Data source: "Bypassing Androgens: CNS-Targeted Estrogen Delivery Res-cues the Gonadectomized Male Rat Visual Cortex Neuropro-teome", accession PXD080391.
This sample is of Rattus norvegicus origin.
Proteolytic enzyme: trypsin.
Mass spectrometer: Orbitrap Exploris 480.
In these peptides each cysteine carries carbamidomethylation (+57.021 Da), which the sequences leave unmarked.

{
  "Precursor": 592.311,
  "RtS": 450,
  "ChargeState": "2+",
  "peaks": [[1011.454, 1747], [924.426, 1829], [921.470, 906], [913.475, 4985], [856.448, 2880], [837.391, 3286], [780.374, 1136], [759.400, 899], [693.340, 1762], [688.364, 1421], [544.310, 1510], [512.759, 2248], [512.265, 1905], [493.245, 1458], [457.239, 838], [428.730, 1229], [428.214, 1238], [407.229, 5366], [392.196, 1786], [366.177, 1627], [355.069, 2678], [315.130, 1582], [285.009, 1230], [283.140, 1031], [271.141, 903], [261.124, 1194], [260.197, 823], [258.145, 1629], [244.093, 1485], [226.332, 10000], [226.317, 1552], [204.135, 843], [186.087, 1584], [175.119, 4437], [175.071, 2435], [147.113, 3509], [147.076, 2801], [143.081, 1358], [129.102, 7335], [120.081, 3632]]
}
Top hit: AAQGPAGSPDKGK
Chance of being right: 90%
Also possible: n/a
PTMs: none
Elemental formula: C49H82N16O18
Calculated monoisotopic mass: 1182.5993 Da
Matched intensity: 37%
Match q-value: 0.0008
Neutral mass: 1182.607 Da
Order taken from the database: G7-S8, P9-K11
What each peak is:
129.102: y1-H2O
143.081: b2
147.113: y1
204.135: y2
271.141: b3
283.140: internal QGP
428.214: internal SPDK
428.730: y9^2
457.239: y10^2
512.265: y11-H2O^2
512.759: y11-NH3^2
544.310: y5
688.364: y7
759.400: y8
856.448: y9
913.475: y10